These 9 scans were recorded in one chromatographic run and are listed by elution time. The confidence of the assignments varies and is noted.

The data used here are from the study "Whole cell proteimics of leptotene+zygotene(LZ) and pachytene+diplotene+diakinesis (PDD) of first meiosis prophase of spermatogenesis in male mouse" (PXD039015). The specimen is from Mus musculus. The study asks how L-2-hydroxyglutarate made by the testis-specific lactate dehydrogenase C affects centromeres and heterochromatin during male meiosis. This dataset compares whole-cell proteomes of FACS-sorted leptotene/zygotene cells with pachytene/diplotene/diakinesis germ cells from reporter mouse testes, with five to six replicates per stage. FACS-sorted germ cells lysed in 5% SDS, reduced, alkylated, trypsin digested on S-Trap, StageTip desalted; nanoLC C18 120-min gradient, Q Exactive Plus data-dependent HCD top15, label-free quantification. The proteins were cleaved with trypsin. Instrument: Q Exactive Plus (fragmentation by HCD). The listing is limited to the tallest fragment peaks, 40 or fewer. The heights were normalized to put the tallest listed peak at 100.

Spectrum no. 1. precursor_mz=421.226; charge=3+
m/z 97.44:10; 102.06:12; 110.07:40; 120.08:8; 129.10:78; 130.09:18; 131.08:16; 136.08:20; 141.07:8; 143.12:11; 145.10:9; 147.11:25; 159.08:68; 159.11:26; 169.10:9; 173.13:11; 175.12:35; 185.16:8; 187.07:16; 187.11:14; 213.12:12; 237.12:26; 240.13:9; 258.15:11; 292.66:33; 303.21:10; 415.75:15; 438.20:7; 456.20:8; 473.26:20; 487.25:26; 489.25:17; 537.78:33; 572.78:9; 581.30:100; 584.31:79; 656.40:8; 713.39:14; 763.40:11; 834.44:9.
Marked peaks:
- immonium E, 102.06
- a2, 159.11
- b2-18, 169.10
- y1, 175.12
- b2, 187.11
- y2, 303.21
- y6^2, 415.75
- y7^2, 473.26
- y8^2, 537.78
- y9-17^2, 572.78
- y9^2, 581.30
Suggested sequence: VSEDEELRKR selected as M+1 (confidence 99%)
Theoretical neutral mass: 1259.6470 Da; Matched intensity: 31%

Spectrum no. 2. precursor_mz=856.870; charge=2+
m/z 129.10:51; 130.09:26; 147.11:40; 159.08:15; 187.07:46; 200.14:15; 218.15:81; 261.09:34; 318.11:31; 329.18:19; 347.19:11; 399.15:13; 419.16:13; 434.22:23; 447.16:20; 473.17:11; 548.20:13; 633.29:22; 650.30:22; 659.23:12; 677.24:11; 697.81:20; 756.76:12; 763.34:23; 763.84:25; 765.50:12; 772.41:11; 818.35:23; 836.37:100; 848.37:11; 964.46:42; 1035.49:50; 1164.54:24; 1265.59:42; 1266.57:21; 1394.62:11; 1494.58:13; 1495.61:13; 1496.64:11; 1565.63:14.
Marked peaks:
- y1-18, 129.10
- y1-17, 130.09
- y1, 147.11
- a2, 159.08
- b2, 187.07
- y2-18, 200.14
- y2, 218.15
- int. EM, 261.09
- b3, 318.11
- y3-18, 329.18
- y3, 347.19
- a4, 419.16
- y4, 434.22
- b4, 447.16
- b5, 548.20
- y12^2, 633.29
- y6, 650.30
- b6-18, 659.23
- b6, 677.24
- y13^2, 697.81
- y14^2, 763.34
- y14^2 isotope, 763.84
- y8-18, 818.35
- y8, 836.37
- y9, 964.46
- y10, 1035.49
- y11, 1164.54
- y12, 1265.59
- y13, 1394.62
- b14, 1494.58
- b15, 1565.63
Suggested sequence: GEMETEAKGESESEAK selected as M+1 (confidence 99%)
Theoretical neutral mass: 1710.7254 Da; Matched intensity: 89%

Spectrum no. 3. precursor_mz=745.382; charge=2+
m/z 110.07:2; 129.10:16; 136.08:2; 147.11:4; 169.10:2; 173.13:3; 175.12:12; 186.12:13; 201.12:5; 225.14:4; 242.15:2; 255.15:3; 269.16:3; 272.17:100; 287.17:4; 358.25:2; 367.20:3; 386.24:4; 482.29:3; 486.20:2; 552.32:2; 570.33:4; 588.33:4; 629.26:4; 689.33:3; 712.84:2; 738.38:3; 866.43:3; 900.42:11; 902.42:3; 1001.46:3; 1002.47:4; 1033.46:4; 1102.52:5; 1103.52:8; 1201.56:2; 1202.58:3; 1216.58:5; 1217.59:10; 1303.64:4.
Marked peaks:
- b2-17, 169.10
- int. TV-28, 173.13
- y1, 175.12
- b2, 186.12
- int. TV, 201.12
- y2-17, 255.15
- b3-18, 269.16
- y2, 272.17
- b3, 287.17
- a4, 358.25
- b4, 386.24
- b6-18, 570.33
- b6, 588.33
- int. PWTED, 629.26
- y7, 900.42
- y8, 1001.46
- y8 isotope, 1002.47
- y9, 1102.52
- y9 isotope, 1103.52
- y10, 1201.56
- y10 isotope, 1202.58
- b11, 1216.58
- b11 isotope, 1217.59
Suggested sequence: GKTVTTPWTEDPR selected as M+2 (confidence 99%)
Theoretical neutral mass: 1486.7416 Da; Matched intensity: 78%

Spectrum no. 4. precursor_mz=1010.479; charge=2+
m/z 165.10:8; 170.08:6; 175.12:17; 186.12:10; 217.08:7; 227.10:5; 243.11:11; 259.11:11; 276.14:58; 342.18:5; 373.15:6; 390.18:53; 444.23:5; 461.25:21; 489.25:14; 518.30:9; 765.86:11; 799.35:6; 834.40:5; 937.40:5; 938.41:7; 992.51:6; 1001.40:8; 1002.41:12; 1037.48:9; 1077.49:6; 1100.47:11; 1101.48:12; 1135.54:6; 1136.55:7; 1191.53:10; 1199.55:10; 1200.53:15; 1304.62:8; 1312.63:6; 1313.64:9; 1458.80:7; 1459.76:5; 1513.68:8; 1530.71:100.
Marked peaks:
- y1, 175.12
- int. PE, 227.10
- int. QN, 243.11
- b2-17, 259.11
- b2, 276.14
- int. QNV, 342.18
- b3-17, 373.15
- b3, 390.18
- b4, 489.25
- y4, 518.30
- y13^2, 765.86
- y7, 834.40
- y9, 1077.49
- y10, 1191.53
- y11, 1304.62
- y13-17, 1513.68
- y13, 1530.71
Suggested sequence: FQNVPELNNENSDELTR selected as M+1 (confidence 99%)
Theoretical neutral mass: 2017.9341 Da; Matched intensity: 63%

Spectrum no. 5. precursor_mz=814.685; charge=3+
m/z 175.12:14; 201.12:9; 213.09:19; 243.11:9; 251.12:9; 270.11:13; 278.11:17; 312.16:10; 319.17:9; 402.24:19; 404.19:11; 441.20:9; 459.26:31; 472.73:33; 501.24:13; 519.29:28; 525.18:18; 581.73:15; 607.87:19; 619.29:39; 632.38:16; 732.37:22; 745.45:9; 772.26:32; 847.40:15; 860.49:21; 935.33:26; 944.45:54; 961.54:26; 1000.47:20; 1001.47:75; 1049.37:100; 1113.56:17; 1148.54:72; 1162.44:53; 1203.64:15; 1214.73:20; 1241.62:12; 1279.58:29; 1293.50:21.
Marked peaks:
- y1, 175.12
- y4, 404.19
Suggested sequence: TYMSENAMGSTMVEEQFVGGDR selected as M+3 (confidence 30%)

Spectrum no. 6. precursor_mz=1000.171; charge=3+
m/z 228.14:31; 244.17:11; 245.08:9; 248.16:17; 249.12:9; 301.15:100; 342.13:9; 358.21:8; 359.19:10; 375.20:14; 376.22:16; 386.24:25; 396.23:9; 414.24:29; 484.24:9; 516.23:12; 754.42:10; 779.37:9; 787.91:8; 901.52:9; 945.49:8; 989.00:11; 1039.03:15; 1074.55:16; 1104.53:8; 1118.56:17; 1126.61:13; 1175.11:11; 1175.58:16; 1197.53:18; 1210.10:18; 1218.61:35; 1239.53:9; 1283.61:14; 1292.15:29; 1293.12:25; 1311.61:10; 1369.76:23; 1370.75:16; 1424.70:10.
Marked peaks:
- int. NL, 228.14
- y2, 248.16
- b3, 301.15
- y3-18, 358.21
- y3-17, 359.19
- int. NLF, 375.20
- y3, 376.22
- a4, 386.24
- b4-18, 396.23
- b4, 414.24
- int. PTWM, 516.23
- y13^2, 787.91
- y19^2, 1039.03
- y20^2, 1074.55
- y9, 1104.53
- y22^2, 1175.11
- y23-17^2, 1210.10
- y23^2, 1218.61
- y24-17^2, 1283.61
- y24^2, 1292.15
Suggested sequence: SVNLFSNSATSSGGISLNRPTWMNVQTK selected as M+2 (confidence 85%)
Theoretical neutral mass: 2995.4822 Da; Matched intensity: 63%

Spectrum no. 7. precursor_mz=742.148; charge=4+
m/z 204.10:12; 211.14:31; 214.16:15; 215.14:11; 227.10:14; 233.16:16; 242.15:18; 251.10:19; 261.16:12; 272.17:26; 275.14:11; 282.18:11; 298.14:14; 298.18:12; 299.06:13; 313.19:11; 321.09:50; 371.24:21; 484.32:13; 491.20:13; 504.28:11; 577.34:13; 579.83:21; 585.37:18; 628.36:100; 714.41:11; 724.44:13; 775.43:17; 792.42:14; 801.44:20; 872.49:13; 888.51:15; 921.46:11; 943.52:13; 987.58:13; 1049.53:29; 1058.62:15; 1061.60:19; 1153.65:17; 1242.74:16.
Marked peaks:
- y2, 272.17
- int. PLA, 282.18
- b3-18, 298.14
- y3, 371.24
- y4, 484.32
- y11^2, 577.34
- y5, 585.37
- y6, 714.41
- y7, 801.44
- y8, 872.49
- y9, 943.52
- y11, 1153.65
Suggested sequence: DSLTTTDSSKQPEPLPLPLAASETLVPR selected as M+2 (confidence 85%)
Theoretical neutral mass: 2962.5499 Da; Matched intensity: 26%

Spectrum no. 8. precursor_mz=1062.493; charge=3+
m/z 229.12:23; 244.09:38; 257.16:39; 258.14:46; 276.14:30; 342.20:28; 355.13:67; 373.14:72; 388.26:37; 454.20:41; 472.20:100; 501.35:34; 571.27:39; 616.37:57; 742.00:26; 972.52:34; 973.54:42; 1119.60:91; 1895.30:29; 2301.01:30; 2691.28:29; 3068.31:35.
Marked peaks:
- int. DI, 229.12
- int. DQ, 244.09
- y2-18, 257.16
- y2-17, 258.14
- int. FQ, 276.14
- int. IDL, 342.20
- b3-18, 355.13
- b3, 373.14
- y3, 388.26
- b4-18, 454.20
- b4, 472.20
- y4, 501.35
- b5, 571.27
- y5, 616.37
- y8, 972.52
- y8 isotope, 973.54
- y9, 1119.60
Suggested sequence: EDQVVQEESGFQDDEESLFQDIDLLQK selected as M+2 (confidence 85%)
Theoretical neutral mass: 3182.4415 Da; Matched intensity: 85%

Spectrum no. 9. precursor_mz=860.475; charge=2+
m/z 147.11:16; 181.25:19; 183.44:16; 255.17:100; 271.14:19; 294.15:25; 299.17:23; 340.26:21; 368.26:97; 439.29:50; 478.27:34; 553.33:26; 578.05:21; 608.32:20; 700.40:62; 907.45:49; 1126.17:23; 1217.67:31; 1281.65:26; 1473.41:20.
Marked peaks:
- y1, 147.11
- b2, 255.17
- y2, 294.15
- int. LAN, 299.17
- a3, 340.26
- b3, 368.26
- b4, 439.29
- y4, 478.27
- b5, 553.33
- b6, 700.40
- y8, 907.45
- y11, 1281.65
Suggested sequence: (+27.99)-ILLANFLAQTEALM(+15.99)K (confidence 90%)
Theoretical neutral mass: 1718.9277 Da; Matched intensity: 76%